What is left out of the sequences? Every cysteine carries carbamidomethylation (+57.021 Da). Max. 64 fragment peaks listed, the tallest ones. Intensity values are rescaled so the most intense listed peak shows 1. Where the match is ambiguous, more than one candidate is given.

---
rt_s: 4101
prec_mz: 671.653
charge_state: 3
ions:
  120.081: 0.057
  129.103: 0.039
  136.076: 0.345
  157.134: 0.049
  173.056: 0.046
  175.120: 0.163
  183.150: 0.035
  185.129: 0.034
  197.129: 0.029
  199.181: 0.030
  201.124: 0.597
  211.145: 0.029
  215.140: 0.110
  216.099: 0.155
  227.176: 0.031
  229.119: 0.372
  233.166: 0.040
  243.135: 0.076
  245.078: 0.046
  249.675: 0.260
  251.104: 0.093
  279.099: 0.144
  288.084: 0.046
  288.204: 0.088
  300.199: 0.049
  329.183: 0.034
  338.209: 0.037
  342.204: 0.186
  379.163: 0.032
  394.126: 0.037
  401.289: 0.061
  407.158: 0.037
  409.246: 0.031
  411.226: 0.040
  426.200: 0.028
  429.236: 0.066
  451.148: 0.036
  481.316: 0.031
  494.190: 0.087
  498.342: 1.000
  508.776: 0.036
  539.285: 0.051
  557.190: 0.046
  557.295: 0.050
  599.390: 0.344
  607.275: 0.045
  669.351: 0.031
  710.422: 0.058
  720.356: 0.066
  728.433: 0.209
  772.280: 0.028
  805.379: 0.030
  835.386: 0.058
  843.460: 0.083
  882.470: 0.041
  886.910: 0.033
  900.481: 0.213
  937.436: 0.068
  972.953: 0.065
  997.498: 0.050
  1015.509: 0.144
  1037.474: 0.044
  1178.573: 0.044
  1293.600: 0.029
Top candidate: DLLSQYDYDGDETPIIR
ID confidence: secure
Elemental formula: C88H133N21O33
Theoretical neutral mass: 2011.9375 Da
Measured neutral mass: 2011.937 Da
Order not shown by the fragments: D1-L2
Fragment matches: imm Y (136.08), DG internal (173.06), y1 (175.12), PI-CO internal (183.15), LL-CO internal (199.18), a2 (201.12), PI internal (211.15), SQ internal (216.10), LL internal (227.18), b2 (229.12), DE internal (245.08), y4(2+) (249.68), YD-CO internal (251.10), YD internal (279.10), DGD internal (288.08), y2 (288.20), y5(2+) (300.20), LSQ internal (329.18), b3 (342.20), SQY internal (379.16), DYD internal (394.13), y3 (401.29), QYD internal (407.16), b4-H2O (411.23), b4 (429.24), DYDG internal (451.15), y4-NH3 (481.32), SQYD internal (494.19), y4 (498.34), b5-H2O (539.29), YDYD internal (557.19), b5 (557.30), y5 (599.39), y6-H2O (710.42), b6 (720.36), y6 (728.43), b7 (835.39), y7 (843.46), y8-H2O (882.47), y8 (900.48), y9-H2O (997.50), y9 (1015.51), y10 (1178.57), y11 (1293.60)

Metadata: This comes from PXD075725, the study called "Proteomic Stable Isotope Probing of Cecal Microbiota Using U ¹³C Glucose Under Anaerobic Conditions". Conditions of this sample: organism: mouse cecal microbiota; treatment: 100% U-13C glucose labelling; medium: deoxygenated M9 medium with 0.3 g/L sodium thioglycolate; setting: anaerobic incubation. Proteolysis was carried out with trypsin. MS/MS on Orbitrap Fusion Lumos, fragmentation by HCD.